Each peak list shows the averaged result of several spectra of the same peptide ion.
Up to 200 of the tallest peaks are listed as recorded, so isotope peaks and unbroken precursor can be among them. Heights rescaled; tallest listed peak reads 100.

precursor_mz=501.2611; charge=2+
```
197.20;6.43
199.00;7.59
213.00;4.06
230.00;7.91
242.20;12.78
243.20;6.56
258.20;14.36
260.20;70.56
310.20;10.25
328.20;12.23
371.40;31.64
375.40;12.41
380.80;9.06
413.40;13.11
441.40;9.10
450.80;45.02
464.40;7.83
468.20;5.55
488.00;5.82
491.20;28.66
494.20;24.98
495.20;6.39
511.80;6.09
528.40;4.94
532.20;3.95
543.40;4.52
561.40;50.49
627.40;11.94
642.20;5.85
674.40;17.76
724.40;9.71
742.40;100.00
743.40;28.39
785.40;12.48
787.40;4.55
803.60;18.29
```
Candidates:
1. TPEIADDLK (almost certain)
Chemical formula: C43H72N10O17
Calculated monoisotopic mass: 1000.5077 Da
Explained intensity: 76%
Cleavages seen: 6 of 8
Order taken from the database: A5-D6, L8-K9
Fragment matches:
199.00  b(2)
242.20  y(2)-H2O
260.20  y(2)
310.20  b(3)-H2O
328.20  b(3)
375.40  y(3)
413.40  a(4)
441.40  b(4)
450.80  y(8)^2+
494.20  b(5)-H2O
495.20  b(5)-H2O M+1
543.40  y(5)-H2O
561.40  y(5)
627.40  b(6)
674.40  y(6)
724.40  b(7)-H2O
742.40  b(7)
743.40  b(7) M+1
785.40  y(7)-H2O
803.60  y(7)

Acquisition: The sample was taken from Danio rerio. Which fragmentation method? CID. Fragment masses are of low resolution, good to about 0.5 m/z.